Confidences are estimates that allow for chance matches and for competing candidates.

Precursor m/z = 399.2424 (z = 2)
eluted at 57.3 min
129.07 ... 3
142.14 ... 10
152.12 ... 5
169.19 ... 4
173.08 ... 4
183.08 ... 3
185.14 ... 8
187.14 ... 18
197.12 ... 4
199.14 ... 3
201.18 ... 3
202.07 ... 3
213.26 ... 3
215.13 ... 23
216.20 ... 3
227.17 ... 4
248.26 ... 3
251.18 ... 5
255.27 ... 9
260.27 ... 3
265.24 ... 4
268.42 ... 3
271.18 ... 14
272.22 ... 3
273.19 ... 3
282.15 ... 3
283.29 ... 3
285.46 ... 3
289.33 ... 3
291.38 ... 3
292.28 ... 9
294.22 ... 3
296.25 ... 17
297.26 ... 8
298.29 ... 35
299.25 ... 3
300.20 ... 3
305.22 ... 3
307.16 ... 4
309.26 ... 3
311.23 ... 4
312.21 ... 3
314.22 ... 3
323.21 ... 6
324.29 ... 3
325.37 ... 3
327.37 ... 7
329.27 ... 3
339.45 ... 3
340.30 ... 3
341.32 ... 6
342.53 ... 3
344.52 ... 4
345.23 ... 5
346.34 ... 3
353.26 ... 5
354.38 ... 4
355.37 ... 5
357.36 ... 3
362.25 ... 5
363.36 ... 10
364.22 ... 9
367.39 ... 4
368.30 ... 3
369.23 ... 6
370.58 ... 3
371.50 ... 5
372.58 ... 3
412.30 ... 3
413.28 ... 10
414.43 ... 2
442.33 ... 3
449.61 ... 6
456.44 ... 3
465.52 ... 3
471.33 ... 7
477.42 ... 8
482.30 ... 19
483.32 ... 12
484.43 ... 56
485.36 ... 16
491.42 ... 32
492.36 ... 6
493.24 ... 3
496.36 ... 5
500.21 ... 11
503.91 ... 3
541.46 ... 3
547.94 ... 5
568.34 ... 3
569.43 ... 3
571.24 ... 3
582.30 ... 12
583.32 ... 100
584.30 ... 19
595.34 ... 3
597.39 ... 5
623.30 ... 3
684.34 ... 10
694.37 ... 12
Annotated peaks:
| m/z | ion |
|---|---|
| 185.14 | y1 |
| 298.29 | y2 |
| 413.28 | y3 |
| 484.43 | y4 |
| 583.32 | y5 |
| 292.28 | y5²⁺ |
| 684.34 | y6 |
| 215.13 | b2 |
| 314.22 | b3 |
| 500.21 | b5 |
| 197.12 | b2-H2O |
| 296.25 | b3-H2O |
| 482.30 | b5-H2O |
| 595.34 | b6-H2O |
| 187.14 | a2 |
| 414.43 | y3 M+1 |
| 485.36 | y4 M+1 |
| 584.30 | y5 M+1 |
Rank 1: LTVADIR(+10)
Chance of being right: 99%
Also possible: none found
Formula: C28[13C]6H62N6[15N]4O11
Monoisotopic mass: 796.4682 Da
Precursor error: +2.5 ppm
Bonds covered: 6 of 6
Precursor neutral mass: 796.470 Da
Order not fixed by the main ion series: none

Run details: The sample comes from Homo sapiens. Recorded for this sample: strain: RPE-1; material: cell lysate; extract: GFP nanotrap immunoprecipitation; silac channels: GFP (light), GFP-SNX3 (medium), GFP-SNX12 (heavy). Digest: trypsin. Spectra were recorded on LTQ Orbitrap Velos using CID fragmentation. Fragment masses are of low resolution, good to about 0.5 m/z.